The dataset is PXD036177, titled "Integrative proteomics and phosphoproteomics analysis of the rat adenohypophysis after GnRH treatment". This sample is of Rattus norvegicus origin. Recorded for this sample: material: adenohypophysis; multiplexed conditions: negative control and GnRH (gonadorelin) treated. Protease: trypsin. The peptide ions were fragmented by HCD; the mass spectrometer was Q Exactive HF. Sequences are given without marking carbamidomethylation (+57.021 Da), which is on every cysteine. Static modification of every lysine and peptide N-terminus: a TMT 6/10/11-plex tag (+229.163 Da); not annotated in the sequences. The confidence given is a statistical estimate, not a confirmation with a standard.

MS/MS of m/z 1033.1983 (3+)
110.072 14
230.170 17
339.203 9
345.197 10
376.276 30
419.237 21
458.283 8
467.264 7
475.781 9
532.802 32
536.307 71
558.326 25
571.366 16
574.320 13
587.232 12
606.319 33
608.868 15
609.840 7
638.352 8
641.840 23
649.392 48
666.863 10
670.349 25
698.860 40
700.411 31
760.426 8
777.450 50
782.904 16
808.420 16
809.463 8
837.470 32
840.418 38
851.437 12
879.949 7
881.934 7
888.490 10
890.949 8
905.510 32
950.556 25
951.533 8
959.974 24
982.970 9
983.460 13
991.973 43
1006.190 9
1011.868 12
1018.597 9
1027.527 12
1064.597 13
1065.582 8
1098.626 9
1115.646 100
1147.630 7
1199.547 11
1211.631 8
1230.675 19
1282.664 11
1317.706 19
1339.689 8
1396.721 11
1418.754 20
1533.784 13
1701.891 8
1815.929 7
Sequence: DIIEHLNM(+15.99)AGGPADTSDPLQQICK (99%)
Calculated monoisotopic mass: 3096.5626 Da | Bonds covered: 22 of 23 | Residues whose order the peaks leave open: P12-A13
Peak annotations:
m/z 1115.65: y7
m/z 536.31: y2
m/z 777.45: y4
m/z 649.39: y3
m/z 991.97: b17^2
m/z 698.86: b11^2
m/z 840.42: b14^2
m/z 606.32: b8^2
m/z 532.80: b7^2
m/z 905.51: y5
m/z 837.47: b5
m/z 700.41: b4
m/z 376.28: y1
m/z 558.33: y7^2
m/z 950.56: b6
m/z 670.35: b10^2
m/z 641.84: b9^2
m/z 419.24: b5^2
m/z 1418.75: y10
m/z 1230.68: y8
m/z 1317.71: y9
m/z 230.17: cleaved tag
m/z 782.90: b13^2
m/z 571.37: b3
m/z 110.07: imm H
m/z 1533.78: y11
m/z 983.46: b17-NH3^2
m/z 1064.60: b7
m/z 1027.53: precursor-NH3^3
m/z 851.44: y13^2
m/z 587.23: int PADTSD
m/z 1011.87: precursor-CH4SO^3
m/z 1282.66: b9
m/z 1396.72: b11
m/z 345.20: b1
m/z 888.49: y5-NH3
m/z 1018.60: y6
m/z 1098.63: y7-NH3
m/z 475.78: b6^2
m/z 982.97: b17-H2O^2
m/z 339.20: int PLQ
m/z 458.28: b2
m/z 1211.63: b8
m/z 760.43: y4-NH3
m/z 890.95: b15^2
m/z 1339.69: b10
m/z 467.26: int PLQQ
m/z 1815.93: y15
m/z 881.93: b15-H2O^2
m/z 879.95: y14^2
m/z 1147.63: b8-CH4SO